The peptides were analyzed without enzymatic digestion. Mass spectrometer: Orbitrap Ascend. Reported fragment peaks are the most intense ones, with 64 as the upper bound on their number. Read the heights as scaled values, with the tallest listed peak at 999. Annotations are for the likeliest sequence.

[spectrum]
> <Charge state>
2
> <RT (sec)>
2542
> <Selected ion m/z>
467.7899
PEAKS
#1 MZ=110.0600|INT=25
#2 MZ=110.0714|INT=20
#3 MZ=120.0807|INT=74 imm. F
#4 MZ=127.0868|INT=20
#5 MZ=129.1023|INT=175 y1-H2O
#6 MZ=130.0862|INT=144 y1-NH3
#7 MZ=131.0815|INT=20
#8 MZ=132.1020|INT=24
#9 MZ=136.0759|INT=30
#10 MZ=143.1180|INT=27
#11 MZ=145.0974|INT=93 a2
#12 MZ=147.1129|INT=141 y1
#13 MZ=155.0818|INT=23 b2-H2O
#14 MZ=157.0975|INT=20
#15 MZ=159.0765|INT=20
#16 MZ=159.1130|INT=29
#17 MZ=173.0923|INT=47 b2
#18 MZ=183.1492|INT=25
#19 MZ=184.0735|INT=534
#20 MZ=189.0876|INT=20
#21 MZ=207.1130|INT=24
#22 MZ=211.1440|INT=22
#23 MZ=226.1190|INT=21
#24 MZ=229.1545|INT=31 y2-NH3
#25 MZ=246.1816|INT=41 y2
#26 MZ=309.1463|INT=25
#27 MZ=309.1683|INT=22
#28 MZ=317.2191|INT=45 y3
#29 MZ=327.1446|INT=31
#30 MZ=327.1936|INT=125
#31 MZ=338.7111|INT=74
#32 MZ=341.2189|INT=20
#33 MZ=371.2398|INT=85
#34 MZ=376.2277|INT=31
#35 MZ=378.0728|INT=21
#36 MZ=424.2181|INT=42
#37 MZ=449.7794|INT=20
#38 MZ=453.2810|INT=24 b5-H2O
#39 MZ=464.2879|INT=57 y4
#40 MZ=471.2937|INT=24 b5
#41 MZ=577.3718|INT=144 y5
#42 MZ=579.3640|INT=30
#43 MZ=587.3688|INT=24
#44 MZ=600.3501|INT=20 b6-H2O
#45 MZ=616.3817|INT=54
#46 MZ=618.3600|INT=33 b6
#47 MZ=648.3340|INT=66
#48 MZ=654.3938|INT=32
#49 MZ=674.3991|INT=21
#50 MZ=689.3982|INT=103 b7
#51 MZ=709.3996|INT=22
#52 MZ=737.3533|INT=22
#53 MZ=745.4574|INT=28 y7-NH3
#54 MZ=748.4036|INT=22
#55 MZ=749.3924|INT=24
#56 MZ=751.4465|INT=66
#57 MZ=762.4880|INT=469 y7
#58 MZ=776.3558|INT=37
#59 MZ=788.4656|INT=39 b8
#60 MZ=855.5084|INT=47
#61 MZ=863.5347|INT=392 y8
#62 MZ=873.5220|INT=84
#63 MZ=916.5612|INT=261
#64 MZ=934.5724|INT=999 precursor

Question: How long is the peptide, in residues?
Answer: Peptide length = 9 residues.

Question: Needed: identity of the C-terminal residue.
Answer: That is lysine (K).

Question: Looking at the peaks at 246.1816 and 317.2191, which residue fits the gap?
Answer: The observed gap, 71.0375, agrees with the residue mass of alanine (A), 71.0371.

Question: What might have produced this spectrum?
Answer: ATGKLFAVK (99%)

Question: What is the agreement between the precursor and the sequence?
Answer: Against the calculated m/z of 467.7897, the error is +0.5 ppm.

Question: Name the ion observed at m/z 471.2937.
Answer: What appears at m/z 471.2937 is b5, namely the first 5 residues (ATGKL), charge 1+.